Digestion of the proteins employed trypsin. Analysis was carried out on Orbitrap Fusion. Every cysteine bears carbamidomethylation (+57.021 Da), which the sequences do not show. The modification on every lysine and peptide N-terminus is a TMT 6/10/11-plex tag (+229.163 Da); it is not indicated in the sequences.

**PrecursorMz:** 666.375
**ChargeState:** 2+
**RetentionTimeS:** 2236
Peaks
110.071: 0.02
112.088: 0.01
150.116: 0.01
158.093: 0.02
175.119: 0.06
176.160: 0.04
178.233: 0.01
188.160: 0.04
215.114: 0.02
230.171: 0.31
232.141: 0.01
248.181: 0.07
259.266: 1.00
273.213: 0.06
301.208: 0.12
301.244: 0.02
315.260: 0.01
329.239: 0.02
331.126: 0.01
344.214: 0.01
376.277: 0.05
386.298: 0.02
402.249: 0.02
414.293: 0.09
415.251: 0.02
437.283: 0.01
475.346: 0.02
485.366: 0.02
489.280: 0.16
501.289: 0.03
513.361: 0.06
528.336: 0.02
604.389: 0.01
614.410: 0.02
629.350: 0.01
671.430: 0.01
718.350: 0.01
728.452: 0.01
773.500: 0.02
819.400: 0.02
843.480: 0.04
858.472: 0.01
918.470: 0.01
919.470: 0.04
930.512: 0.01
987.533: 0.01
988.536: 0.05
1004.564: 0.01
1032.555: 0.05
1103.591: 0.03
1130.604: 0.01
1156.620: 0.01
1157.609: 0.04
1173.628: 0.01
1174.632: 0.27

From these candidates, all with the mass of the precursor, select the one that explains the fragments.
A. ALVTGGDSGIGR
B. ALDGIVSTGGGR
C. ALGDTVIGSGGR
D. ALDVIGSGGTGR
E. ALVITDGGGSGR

Final answer: A, ALVTGGDSGIGR. Matching b and y ions: 16 for A, 5 for B, 5 for C, 5 for D and 7 for E.

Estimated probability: 0.99
Peaks accounted for:
175.119: y1+
232.141: y2+
402.249: y4+
489.280: y5+
718.350: y8+
819.400: y9+
918.470: y10+
301.208: b1+
414.293: b2+
513.361: b3+
614.410: b4+
671.430: b5+
728.452: b6+
843.480: b7+
930.512: b8+
987.533: b9+
158.093: y1-NH3+
215.114: y2-NH3+
273.213: a1+
386.298: a2+
485.366: a3+
331.126: int. TGGD
112.088: immonium R-NH3
230.171: cleaved tag